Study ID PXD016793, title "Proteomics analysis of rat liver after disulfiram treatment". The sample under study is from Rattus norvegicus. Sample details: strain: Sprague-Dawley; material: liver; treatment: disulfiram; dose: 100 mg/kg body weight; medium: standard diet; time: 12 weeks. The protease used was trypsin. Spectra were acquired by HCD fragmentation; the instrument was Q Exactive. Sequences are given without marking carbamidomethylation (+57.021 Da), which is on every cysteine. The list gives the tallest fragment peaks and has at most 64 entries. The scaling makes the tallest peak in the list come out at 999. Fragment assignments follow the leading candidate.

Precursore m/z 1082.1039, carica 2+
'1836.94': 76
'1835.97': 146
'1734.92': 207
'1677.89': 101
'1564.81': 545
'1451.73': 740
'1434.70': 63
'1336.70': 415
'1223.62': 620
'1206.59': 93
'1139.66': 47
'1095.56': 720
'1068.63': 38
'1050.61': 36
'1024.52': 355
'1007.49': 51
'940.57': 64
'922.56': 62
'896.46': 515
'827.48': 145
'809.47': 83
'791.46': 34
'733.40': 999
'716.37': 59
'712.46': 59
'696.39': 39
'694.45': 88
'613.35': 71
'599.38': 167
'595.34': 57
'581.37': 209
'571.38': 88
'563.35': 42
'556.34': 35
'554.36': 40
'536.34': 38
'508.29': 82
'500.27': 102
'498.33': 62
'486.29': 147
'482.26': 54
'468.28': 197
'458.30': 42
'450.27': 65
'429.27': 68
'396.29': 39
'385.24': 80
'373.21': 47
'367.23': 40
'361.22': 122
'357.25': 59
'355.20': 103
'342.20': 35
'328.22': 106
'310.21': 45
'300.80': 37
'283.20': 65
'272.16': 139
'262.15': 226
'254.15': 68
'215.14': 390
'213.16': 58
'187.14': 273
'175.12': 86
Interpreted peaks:
175.12  y1
187.14  a2
215.14  b2
254.15  int LTG-H2O
262.15  y2
272.16  int LTG
310.21  b3-H2O
328.22  b3
342.20  int LLD
361.22  y3
385.24  int LLTG
429.27  b4
458.30  a5
468.28  b5-H2O
486.29  b5
508.29  y4
571.38  a6
581.37  b6-H2O
599.38  b6
694.45  b7-H2O
712.46  b7
716.37  y6-NH3
733.40  y6
809.47  b8-H2O
827.48  b8
896.46  y7
922.56  b9-H2O
940.57  b9
1007.49  y8-NH3
1024.52  y8
1068.63  b10
1095.56  y9
1139.66  b11
1206.59  y10-NH3
1223.62  y10
1336.70  y11
1434.70  y12-NH3
1451.73  y12
1564.81  y13
1677.89  y14
1734.92  y15
1835.97  y16
Proposed peptide: TLLTGLLDLQAQYPQFVSR (confidence 90%)
Mods: none; Monoisotopic mass: 2162.1736 Da; Error: +9.1 ppm; Matched intensity: 88%; Protein match: 4-aminobutyrate aminotransferase, mitochondrial (Abat, P50554); Precursor neutral mass: 2162.193 Da; Residues the ladder does not order: T1-L2, P14-Q15